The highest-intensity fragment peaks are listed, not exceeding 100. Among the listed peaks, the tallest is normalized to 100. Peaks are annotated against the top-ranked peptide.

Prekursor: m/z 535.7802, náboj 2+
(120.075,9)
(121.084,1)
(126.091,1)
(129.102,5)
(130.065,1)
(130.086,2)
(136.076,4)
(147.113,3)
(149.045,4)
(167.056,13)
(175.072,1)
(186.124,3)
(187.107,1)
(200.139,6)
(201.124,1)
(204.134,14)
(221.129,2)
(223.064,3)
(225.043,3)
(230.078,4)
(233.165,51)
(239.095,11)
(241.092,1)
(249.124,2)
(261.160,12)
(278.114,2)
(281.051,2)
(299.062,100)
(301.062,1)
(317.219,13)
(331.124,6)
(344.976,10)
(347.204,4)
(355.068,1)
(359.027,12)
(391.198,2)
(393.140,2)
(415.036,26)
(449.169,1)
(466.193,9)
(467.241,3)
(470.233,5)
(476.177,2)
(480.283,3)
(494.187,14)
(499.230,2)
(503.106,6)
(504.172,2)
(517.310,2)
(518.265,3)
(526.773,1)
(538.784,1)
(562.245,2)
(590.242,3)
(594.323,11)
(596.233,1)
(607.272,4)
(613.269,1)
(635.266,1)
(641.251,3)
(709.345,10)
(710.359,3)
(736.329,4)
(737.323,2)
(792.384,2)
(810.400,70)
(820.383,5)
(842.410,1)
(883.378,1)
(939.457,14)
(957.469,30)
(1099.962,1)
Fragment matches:
147.113 y1
204.134 y2
317.219 y3
480.283 y4
594.323 y5
810.400 y7
957.469 y8
261.160 b2
129.102 y1-H2O
130.086 y1-NH3
186.124 y2-H2O
187.107 y2-NH3
792.384 y7-H2O
939.457 y8-H2O
470.233 y8-H2O++
736.329 b6-H2O
233.165 a2
526.773 precursor-H2O++
221.129 internal FT-CO
230.078 internal DN
249.124 internal FT
278.114 internal NY
331.124 internal TDN
391.198 internal NYI
393.140 internal DNY
494.187 internal TDNY
136.076 immonium Y
Assignment: IFTDNYIGK
Match probability: 99%
Competing matches: -
Molecular formula: C50H75N11O15
Precursor mass error: +1.3 ppm
Bond coverage: 7 of 8

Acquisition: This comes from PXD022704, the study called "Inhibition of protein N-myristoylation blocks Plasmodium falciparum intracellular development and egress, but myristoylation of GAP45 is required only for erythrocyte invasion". Source organism: Plasmodium falciparum 3D7. The study tests how inhibiting N-myristoyltransferase with IMP-1002 during schizogony affects protein myristoylation in synchronized blood-stage Plasmodium falciparum. Parasites were metabolically labelled with the myristic acid analogue YnMyr for 11 hours (34 to 45 hours post-invasion) in the presence of IMP-1002 or DMSO. Labelled proteins were click-tagged, enriched on neutravidin and quantified label-free, with 3 biological replicates each injected 3 times. Conditions of this sample: strain: 3D7; material: schizont-stage parasites (saponin-lysed infected erythrocytes); treatment: vehicle (DMSO); time: 11 hours labelling, 34 to 45 hours post-invasion; medium: RPMI 1640 with Albumax II; extract: YnMyr-labelled proteins, neutravidin enriched. The peptides come from proteins digested with trypsin. Data acquired on Q Exactive.